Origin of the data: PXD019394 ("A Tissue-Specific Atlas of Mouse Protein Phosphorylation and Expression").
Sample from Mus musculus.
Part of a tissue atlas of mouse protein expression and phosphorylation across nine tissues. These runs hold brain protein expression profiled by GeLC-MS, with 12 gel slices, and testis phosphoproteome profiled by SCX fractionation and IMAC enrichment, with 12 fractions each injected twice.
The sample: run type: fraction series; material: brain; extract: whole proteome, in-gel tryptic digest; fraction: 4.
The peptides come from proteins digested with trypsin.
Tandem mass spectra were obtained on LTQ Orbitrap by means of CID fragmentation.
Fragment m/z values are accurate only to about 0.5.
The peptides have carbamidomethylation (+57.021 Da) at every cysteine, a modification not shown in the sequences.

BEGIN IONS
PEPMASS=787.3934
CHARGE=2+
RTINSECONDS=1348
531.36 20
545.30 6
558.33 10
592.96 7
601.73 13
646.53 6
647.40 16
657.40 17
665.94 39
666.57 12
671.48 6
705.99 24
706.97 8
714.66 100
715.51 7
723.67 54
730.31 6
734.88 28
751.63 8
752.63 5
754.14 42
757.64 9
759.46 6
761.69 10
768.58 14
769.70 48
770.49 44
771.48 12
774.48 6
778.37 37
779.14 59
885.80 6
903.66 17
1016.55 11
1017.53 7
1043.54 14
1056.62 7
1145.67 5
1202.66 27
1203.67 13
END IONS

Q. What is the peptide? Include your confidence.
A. NEKGEIEQDRIDK - 99%

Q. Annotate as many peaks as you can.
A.
y4: 531.36
b5: 558.33
y10-H2O++: 592.96
y5: 646.53
y11++: 665.94
b6: 671.48
b12++: 714.66
y6: 774.48
precursor-H2O++: 778.37
y7: 903.66
y8: 1016.55
y8 M+1: 1017.53
b9: 1043.54
y9: 1145.67
y10: 1202.66
y10 M+1: 1203.67

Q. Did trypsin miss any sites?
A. Count: 2. Location: after K3 and R10.

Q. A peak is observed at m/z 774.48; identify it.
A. The ion at m/z 774.48 is y6, corresponding to the last 6 residues (QDRIDK), charge 1+.

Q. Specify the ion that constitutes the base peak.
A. Peak at m/z 714.66, assigned b12++: the first 12 residues (NEKGEIEQDRID), charge 2+.

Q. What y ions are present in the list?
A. y4, y5, y6, y7, y8, y9, y10 and y11.